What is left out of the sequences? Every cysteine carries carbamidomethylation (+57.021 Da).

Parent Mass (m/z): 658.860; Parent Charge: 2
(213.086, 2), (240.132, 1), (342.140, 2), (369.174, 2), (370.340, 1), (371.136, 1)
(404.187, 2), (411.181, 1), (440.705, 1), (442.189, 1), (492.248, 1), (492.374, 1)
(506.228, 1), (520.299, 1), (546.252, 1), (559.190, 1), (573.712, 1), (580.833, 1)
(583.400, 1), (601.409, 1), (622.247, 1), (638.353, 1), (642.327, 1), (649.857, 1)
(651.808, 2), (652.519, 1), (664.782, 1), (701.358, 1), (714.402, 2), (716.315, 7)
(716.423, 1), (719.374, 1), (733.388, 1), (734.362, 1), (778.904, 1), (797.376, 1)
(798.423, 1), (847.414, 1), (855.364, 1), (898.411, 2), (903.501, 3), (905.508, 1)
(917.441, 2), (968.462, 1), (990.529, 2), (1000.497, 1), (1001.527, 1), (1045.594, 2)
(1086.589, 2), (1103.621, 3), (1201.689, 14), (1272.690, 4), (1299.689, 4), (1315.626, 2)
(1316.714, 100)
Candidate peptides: {"DRDLTDISLLR": "90%"}
PTMs: none
Elemental formula: C55H97N17O20
Calculated mass: 1315.7096 Da
Source protein: Leucine-rich repeat-containing protein 23 (Lrrc23, O35125)
Location: 75-85
Observed mass: 1315.705 Da
Fragment ions:
(213.086, 2) [none], (240.132, 1) [none], (342.140, 2) [none], (369.174, 2) [none], (370.340, 1) [none], (371.136, 1) [none]
(404.187, 2) [none], (411.181, 1) [none], (440.705, 1) [none], (442.189, 1) [none], (492.248, 1) [none], (492.374, 1) [none]
(506.228, 1) [none], (520.299, 1) [none], (546.252, 1) [none], (559.190, 1) [none], (573.712, 1) [none], (580.833, 1) [none]
(583.400, 1) [y5-H2O], (601.409, 1) [y5], (622.247, 1) [none], (638.353, 1) [none], (642.327, 1) [none], (649.857, 1) [p-H2O++]
(651.808, 2) [none], (652.519, 1) [none], (664.782, 1) [none], (701.358, 1) [none], (714.402, 2) [none], (716.315, 7) [b6]
(716.423, 1) [y6], (719.374, 1) [none], (733.388, 1) [none], (734.362, 1) [none], (778.904, 1) [none], (797.376, 1) [none]
(798.423, 1) [none], (847.414, 1) [none], (855.364, 1) [none], (898.411, 2) [b8-H2O], (903.501, 3) [none], (905.508, 1) [none]
(917.441, 2) [none], (968.462, 1) [none], (990.529, 2) [none], (1000.497, 1) [none], (1001.527, 1) [none], (1045.594, 2) [y9]
(1086.589, 2) [none], (1103.621, 3) [none], (1201.689, 14) [y10], (1272.690, 4) [none], (1299.689, 4) [none], (1315.626, 2) [none]
(1316.714, 100) [p]

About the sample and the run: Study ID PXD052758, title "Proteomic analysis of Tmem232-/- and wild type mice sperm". Sample organism: Mus musculus. Recorded for this sample: material: sperm from caudal epididymis; time: 8 weeks old; multiplexed genotypes: Tmem232 knockout and wild type. enzyme=trypsin. The experiment used timsTOF Pro as its mass spectrometer. Where isotope peaks gave a fragment's charge, it was converted to its singly charged m/z.